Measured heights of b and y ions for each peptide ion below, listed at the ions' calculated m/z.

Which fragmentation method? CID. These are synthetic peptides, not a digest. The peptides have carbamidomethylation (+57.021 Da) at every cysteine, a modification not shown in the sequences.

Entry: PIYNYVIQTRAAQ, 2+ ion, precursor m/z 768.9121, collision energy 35
{218.114, 1%} (y2+)|{289.151, 2%} (y3+)|{374.207, 10%} (b3+)|
{394.225, 1%} (y7++)|{445.252, 28%} (y4+)|{488.250, 14%} (b4+)|
{525.291, 1%} (y9++)|{546.299, 59%} (y5+)|{582.312, 3%} (y10++)|
{624.840, 39%} (b10++)|{651.314, 38%} (b5+)|{660.359, 100%} (b11++)|
{663.844, 6%} (y11++)|{674.358, 65%} (y6+)|{695.878, 95%} (b12++)|
{720.386, 2%} (y12++)|{750.382, 47%} (b6+)|{787.442, 82%} (y7+)|
{863.466, 27%} (b7+)|{886.510, 75%} (y8+)|{991.525, 26%} (b8+)|
{1049.574, 26%} (y9+)|{1092.572, 15%} (b9+)|{1163.617, 26%} (y10+)|
{1248.674, 17%} (b10+)|{1319.711, 11%} (b11+)|{1326.680, 38%} (y11+)|
{1390.748, 21%} (b12+)|{1439.764, 1%} (y12+)

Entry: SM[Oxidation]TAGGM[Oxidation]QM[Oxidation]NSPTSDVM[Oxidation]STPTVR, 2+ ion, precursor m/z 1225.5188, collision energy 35
{472.288, 53%} (y4+)|{573.336, 15%} (y5+)|{605.293, 1%} (y11++)|
{653.819, 1%} (y12++)|{660.367, 33%} (y6+)|{668.238, 3%} (b7+)|
{796.296, 6%} (b8+)|{807.403, 25%} (y7+)|{827.874, 2%} (y15++)|
{891.904, 2%} (y16++)|{906.471, 28%} (y8+)|{943.332, 4%} (b9+)|
{965.421, 2%} (y17++)|{993.932, 11%} (y18++)|{1021.498, 22%} (y9+)|
{1022.443, 33%} (y19++)|{1057.375, 13%} (b10+)|{1057.961, 19%} (y20++)|
{1108.485, 61%} (y21++)|{1108.530, 61%} (y10+)|{1144.407, 24%} (b11+)|
{1182.003, 4%} (y22++)|{1209.578, 3%} (y11+)|{1241.459, 2%} (b12+)|
{1306.631, 100%} (y12+)|{1342.507, 8%} (b13+)|{1393.663, 32%} (y13+)|
{1429.539, 7%} (b14+)|{1507.706, 17%} (y14+)|{1544.566, 19%} (b15+)|
{1643.635, 11%} (b16+)|{1654.741, 16%} (y15+)|{1782.800, 9%} (y16+)|
{1790.670, 13%} (b17+)|{1877.702, 5%} (b18+)|{1929.835, 1%} (y17+)|
{1978.750, 25%} (b19+)|{1986.857, 2%} (y18+)

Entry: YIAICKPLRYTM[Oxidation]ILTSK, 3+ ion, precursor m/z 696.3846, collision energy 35
{234.145, 1%} (y2+)|{277.155, 6%} (b2+)|{281.184, 1%} (y5++)|
{335.193, 1%} (y3+)|{348.192, 6%} (b3+)|{375.204, 1%} (b6++)|
{405.225, 1%} (y7++)|{448.277, 1%} (y4+)|{461.276, 1%} (b4+)|
{480.273, 1%} (b8++)|{486.757, 1%} (y8++)|{558.323, 1%} (b9++)|
{561.361, 1%} (y5+)|{621.307, 2%} (b5+)|{621.350, 2%} (y10++)|
{669.876, 8%} (y11++)|{690.379, 3%} (b11++)|{708.396, 1%} (y6+)|
{733.924, 4%} (y12++)|{749.401, 1%} (b6+)|{809.444, 1%} (y7+)|
{813.939, 26%} (y13++)|{820.439, 2%} (b13++)|{846.454, 1%} (b7+)|
{870.481, 19%} (y14++)|{876.981, 3%} (b14++)|{906.000, 100%} (y15++)|
{927.504, 3%} (b15++)|{959.538, 1%} (b8+)|{962.542, 3%} (y16++)|
{971.020, 2%} (b16++)|{972.507, 1%} (y8+)|{1115.639, 1%} (b9+)|
{1128.608, 1%} (y9+)|{1241.692, 1%} (y10+)|{1278.703, 1%} (b10+)|
{1338.745, 1%} (y11+)|{1466.840, 1%} (y12+)|{1626.871, 1%} (y13+)|
{1639.870, 1%} (b13+)

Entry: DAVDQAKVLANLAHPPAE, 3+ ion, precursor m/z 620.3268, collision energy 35
{187.071, 2%} (b2+)|{219.098, 1%} (y2+)|{275.635, 1%} (y5++)|
{286.140, 6%} (b3+)|{311.153, 1%} (y6++)|{316.150, 6%} (y3+)|
{364.682, 1%} (b7++)|{367.695, 1%} (y7++)|{401.167, 2%} (b4+)|
{413.203, 100%} (y4+)|{414.217, 23%} (b8++)|{424.717, 8%} (y8++)|
{460.235, 9%} (y9++)|{470.759, 14%} (b9++)|{506.277, 25%} (b10++)|
{516.777, 5%} (y10++)|{529.225, 4%} (b5+)|{550.262, 32%} (y5+)|
{563.299, 38%} (b11++)|{566.311, 4%} (y11++)|{600.262, 9%} (b6+)|
{619.841, 1%} (b12++)|{630.359, 4%} (y12++)|{655.359, 19%} (b13++)|
{665.878, 7%} (y13++)|{723.889, 49%} (b14++)|{728.357, 6%} (b7+)|
{729.907, 5%} (y14++)|{734.383, 11%} (y7+)|{772.415, 5%} (b15++)|
{787.420, 43%} (y15++)|{820.941, 1%} (b16++)|{827.426, 16%} (b8+)|
{836.954, 17%} (y16++)|{848.426, 30%} (y8+)|{856.460, 83%} (b17++)|
{872.473, 1%} (y17++)|{919.463, 13%} (y9+)|{940.510, 7%} (b9+)|
{1011.547, 9%} (b10+)|{1032.547, 1%} (y10+)|{1125.590, 5%} (b11+)|
{1131.616, 1%} (y11+)|{1238.674, 1%} (b12+)|{1259.711, 1%} (y12+)|
{1309.711, 1%} (b13+)|{1446.770, 1%} (b14+)

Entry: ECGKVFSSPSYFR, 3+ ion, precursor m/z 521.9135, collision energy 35
{175.119, 1%} (y1+)|{238.102, 1%} (b4++)|{243.129, 1%} (y3++)|
{286.645, 1%} (y4++)|{290.081, 1%} (b2+)|{322.187, 3%} (y2+)|
{335.171, 100%} (y5++)|{347.102, 1%} (b3+)|{361.171, 1%} (b6++)|
{378.687, 12%} (y6++)|{404.687, 2%} (b7++)|{422.203, 5%} (y7++)|
{448.203, 3%} (b8++)|{475.197, 1%} (b4+)|{485.251, 9%} (y3+)|
{495.738, 3%} (y8++)|{496.729, 2%} (b9++)|{540.245, 1%} (b10++)|
{545.272, 3%} (y9++)|{572.283, 18%} (y4+)|{574.265, 1%} (b5+)|
{609.319, 2%} (y10++)|{637.830, 19%} (y11++)|{669.336, 54%} (y5+)|
{695.311, 2%} (b12++)|{717.845, 1%} (y12++)|{721.334, 1%} (b6+)|
{756.367, 5%} (y6+)|{808.366, 1%} (b7+)|{843.400, 6%} (y7+)|
{895.398, 4%} (b8+)|{990.468, 1%} (y8+)|{992.451, 1%} (b9+)|
{1079.483, 1%} (b10+)|{1089.536, 1%} (y9+)

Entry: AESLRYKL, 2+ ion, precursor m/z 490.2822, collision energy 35
{201.087, 42%} (b2+)|{260.197, 5%} (y2+)|{288.119, 9%} (b3+)|
{290.184, 1%} (y4++)|{346.726, 1%} (y5++)|{360.687, 1%} (b6++)|
{390.242, 100%} (y6++)|{401.203, 1%} (b4+)|{423.260, 8%} (y3+)|
{424.735, 24%} (b7++)|{454.764, 17%} (y7++)|{557.304, 19%} (b5+)|
{579.361, 13%} (y4+)|{692.445, 14%} (y5+)|{720.367, 19%} (b6+)|
{779.477, 77%} (y6+)|{848.462, 19%} (b7+)|{908.520, 1%} (y7+)

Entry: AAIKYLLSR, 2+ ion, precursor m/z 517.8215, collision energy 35
{143.081, 1%} (b2+)|{175.119, 2%} (y1+)|{256.166, 4%} (b3+)|
{262.151, 5%} (y2+)|{274.166, 1%} (b5++)|{375.235, 11%} (y3+)|
{384.261, 3%} (b4+)|{387.250, 1%} (b7++)|{390.242, 23%} (y6++)|
{446.784, 29%} (y7++)|{482.303, 10%} (y8++)|{488.319, 25%} (y4+)|
{547.324, 7%} (b5+)|{651.382, 100%} (y5+)|{660.408, 6%} (b6+)|
{773.492, 5%} (b7+)|{779.477, 32%} (y6+)|{860.524, 3%} (b8+)|
{892.561, 5%} (y7+)|{963.599, 1%} (y8+)

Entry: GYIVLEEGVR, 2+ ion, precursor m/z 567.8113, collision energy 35
{175.119, 12%} (y1+)|{221.092, 14%} (b2+)|{274.187, 19%} (y2+)|
{295.151, 1%} (y5++)|{331.209, 37%} (y3+)|{334.176, 48%} (b3+)|
{401.227, 2%} (y7++)|{433.245, 49%} (b4+)|{457.769, 34%} (y8++)|
{460.251, 34%} (y4+)|{539.301, 31%} (y9++)|{546.329, 76%} (b5+)|
{589.294, 85%} (y5+)|{675.371, 25%} (b6+)|{702.378, 100%} (y6+)|
{801.446, 97%} (y7+)|{804.414, 34%} (b7+)|{861.435, 23%} (b8+)|
{914.531, 19%} (y8+)|{960.504, 39%} (b9+)

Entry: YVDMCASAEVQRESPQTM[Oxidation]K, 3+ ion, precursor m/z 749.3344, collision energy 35
{262.131, 1%} (y4++)|{263.139, 2%} (b2+)|{294.148, 1%} (y2+)|
{354.173, 1%} (y6++)|{378.166, 5%} (b3+)|{395.196, 1%} (y3+)|
{418.695, 1%} (y7++)|{496.745, 1%} (y8++)|{509.206, 1%} (b4+)|
{523.254, 1%} (y4+)|{560.774, 1%} (y9++)|{610.309, 2%} (y10++)|
{620.307, 2%} (y5+)|{669.237, 2%} (b5+)|{674.830, 4%} (y11++)|
{707.339, 3%} (y6+)|{710.348, 5%} (y12++)|{740.274, 42%} (b6+)|
{753.865, 1%} (y13++)|{770.332, 1%} (b13++)|{789.383, 12%} (y14++)|
{813.848, 1%} (b14++)|{827.306, 1%} (b7+)|{836.382, 1%} (y7+)|
{862.374, 1%} (b15++)|{869.398, 21%} (y15++)|{898.343, 1%} (b8+)|
{926.404, 1%} (b16++)|{934.919, 14%} (y16++)|{976.927, 1%} (b17++)|
{992.483, 100%} (y8+)|{1027.386, 1%} (b9+)|{1041.966, 3%} (y18++)|
{1050.445, 1%} (b18++)|{1120.542, 1%} (y9+)|{1126.454, 1%} (b10+)|
{1219.610, 1%} (y10+)|{1254.513, 1%} (b11+)|{1626.689, 1%} (b14+)

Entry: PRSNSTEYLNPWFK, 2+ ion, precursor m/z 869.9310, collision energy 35
{254.161, 1%} (b2+)|{294.181, 9%} (y2+)|{341.193, 1%} (b3+)|
{455.236, 2%} (b4+)|{468.215, 1%} (b8++)|{480.261, 4%} (y3+)|
{484.255, 1%} (y7++)|{524.757, 2%} (b9++)|{542.268, 1%} (b5+)|
{577.313, 42%} (y4+)|{581.778, 6%} (b10++)|{599.301, 1%} (y9++)|
{630.304, 10%} (b11++)|{642.817, 1%} (y10++)|{643.316, 3%} (b6+)|
{691.356, 14%} (y5+)|{723.344, 8%} (b12++)|{772.358, 19%} (b7+)|
{796.878, 16%} (b13++)|{804.440, 6%} (y6+)|{821.405, 2%} (y13++)|
{935.422, 10%} (b8+)|{967.504, 12%} (y7+)|{1048.506, 27%} (b9+)|
{1096.546, 2%} (y8+)|{1162.549, 100%} (b10+)|{1197.594, 2%} (y9+)|
{1259.601, 2%} (b11+)|{1284.626, 1%} (y10+)|{1398.669, 1%} (y11+)|
{1445.681, 20%} (b12+)|{1485.701, 5%} (y12+)|{1592.749, 7%} (b13+)

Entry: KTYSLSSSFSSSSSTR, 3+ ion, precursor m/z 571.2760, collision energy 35
{175.119, 17%} (y1+)|{182.103, 1%} (y3++)|{197.110, 5%} (b3++)|
{225.619, 6%} (y4++)|{230.150, 3%} (b2+)|{269.135, 3%} (y5++)|
{276.167, 14%} (y2+)|{297.168, 2%} (b5++)|{356.167, 14%} (y7++)|
{363.199, 33%} (y3+)|{384.200, 4%} (b7++)|{393.213, 5%} (b3+)|
{427.716, 12%} (b8++)|{429.701, 10%} (y8++)|{450.231, 69%} (y4+)|
{473.217, 10%} (y9++)|{480.245, 14%} (b4+)|{501.251, 43%} (b9++)|
{516.733, 22%} (y10++)|{537.263, 77%} (y5+)|{544.767, 100%} (b10++)|
{588.283, 54%} (b11++)|{593.329, 24%} (b5+)|{616.791, 14%} (y12++)|
{624.295, 72%} (y6+)|{631.799, 25%} (b12++)|{660.307, 15%} (y13++)|
{675.315, 66%} (b13++)|{680.361, 15%} (b6+)|{711.327, 68%} (y7+)|
{718.831, 38%} (b14++)|{741.839, 8%} (y14++)|{767.393, 15%} (b7+)|
{769.354, 16%} (b15++)|{792.363, 36%} (y15++)|{854.425, 24%} (b8+)|
{858.395, 11%} (y8+)|{945.427, 3%} (y9+)|{1001.494, 19%} (b9+)|
{1032.459, 1%} (y10+)|{1088.526, 6%} (b10+)|{1119.491, 1%} (y11+)|
{1175.558, 1%} (b11+)|{1232.575, 1%} (y12+)|{1262.590, 1%} (b12+)|
{1436.654, 1%} (b14+)

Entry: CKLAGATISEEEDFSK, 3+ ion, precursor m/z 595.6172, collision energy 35
{191.110, 1%} (y3++)|{234.145, 10%} (y2+)|{237.131, 1%} (b4++)|
{265.641, 4%} (b5++)|{289.133, 5%} (b2+)|{301.160, 3%} (b6++)|
{313.145, 2%} (y5++)|{351.684, 11%} (b7++)|{381.213, 10%} (y3+)|
{402.217, 5%} (b3+)|{408.226, 47%} (b8++)|{442.188, 4%} (y7++)|
{451.742, 45%} (b9++)|{473.254, 8%} (b4+)|{485.704, 40%} (y8++)|
{496.240, 32%} (y4+)|{516.263, 53%} (b10++)|{530.276, 13%} (b5+)|
{542.246, 38%} (y9++)|{580.784, 69%} (b11++)|{601.313, 7%} (b6+)|
{625.283, 31%} (y5+)|{645.306, 29%} (b12++)|{692.317, 14%} (y13++)|
{702.360, 60%} (b7+)|{702.819, 60%} (b13++)|{754.325, 87%} (y6+)|
{776.353, 31%} (b14++)|{815.444, 36%} (b8+)|{819.869, 57%} (b15++)|
{883.368, 36%} (y7+)|{902.476, 8%} (b9+)|{970.400, 100%} (y8+)|
{1031.519, 1%} (b10+)|{1083.484, 6%} (y9+)

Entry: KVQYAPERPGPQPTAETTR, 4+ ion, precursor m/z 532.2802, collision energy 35
{175.119, 1%} (y1+)|{189.111, 1%} (y3++)|{228.171, 4%} (b2+)|
{260.150, 1%} (b4++)|{276.167, 2%} (y2+)|{289.151, 1%} (y5++)|
{295.668, 11%} (b5++)|{356.229, 2%} (b3+)|{357.198, 1%} (b9+++)|
{376.205, 1%} (b10+++)|{377.214, 9%} (y3+)|{388.201, 44%} (y7++)|
{408.556, 1%} (b11+++)|{408.716, 1%} (b7++)|{437.565, 1%} (y12+++)|
{451.242, 26%} (b12+++)|{452.230, 5%} (y8++)|{486.767, 6%} (b8++)|
{500.757, 2%} (y9++)|{506.257, 16%} (y4+)|{517.276, 16%} (b14+++)|
{519.293, 18%} (b4+)|{535.293, 1%} (b9++)|{536.609, 1%} (y15+++)|
{563.804, 10%} (b10++)|{577.294, 12%} (y5+)|{583.969, 3%} (b16+++)|
{590.330, 10%} (b5+)|{612.330, 6%} (b11++)|{617.651, 2%} (b17+++)|
{633.650, 1%} (y17+++)|{651.334, 4%} (b18+++)|{655.844, 1%} (y12++)|
{676.359, 100%} (b12++)|{678.342, 3%} (y6+)|{687.382, 1%} (b6+)|
{720.365, 1%} (y13++)|{724.886, 1%} (b13++)|{768.892, 5%} (y14++)|
{775.394, 22%} (y7+)|{775.410, 22%} (b14++)|{804.410, 1%} (y15++)|
{810.928, 2%} (b15++)|{816.425, 1%} (b7+)|{875.450, 1%} (b16++)|
{903.453, 1%} (y8+)|{972.526, 1%} (b8+)|{999.506, 1%} (y18++)|
{1126.600, 1%} (b10+)|{1223.653, 1%} (b11+)

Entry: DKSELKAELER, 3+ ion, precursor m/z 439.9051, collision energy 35
{166.084, 1%} (b3++)|{175.119, 5%} (y1+)|{209.126, 9%} (y3++)|
{244.129, 7%} (b2+)|{287.148, 1%} (b5++)|{304.162, 4%} (y2+)|
{309.166, 3%} (y5++)|{331.161, 2%} (b3+)|{351.195, 1%} (b6++)|
{373.214, 9%} (y6++)|{386.714, 4%} (b7++)|{417.246, 20%} (y3+)|
{429.756, 52%} (y7++)|{451.235, 1%} (b8++)|{460.204, 11%} (b4+)|
{494.277, 7%} (y8++)|{507.777, 1%} (b9++)|{537.793, 100%} (y9++)|
{546.288, 16%} (y4+)|{572.298, 3%} (b10++)|{573.288, 9%} (b5+)|
{601.841, 2%} (y10++)|{617.325, 34%} (y5+)|{701.383, 5%} (b6+)|
{745.420, 2%} (y6+)|{772.420, 1%} (b7+)|{858.504, 1%} (y7+)|
{901.463, 1%} (b8+)|{987.547, 1%} (y8+)|{1014.547, 1%} (b9+)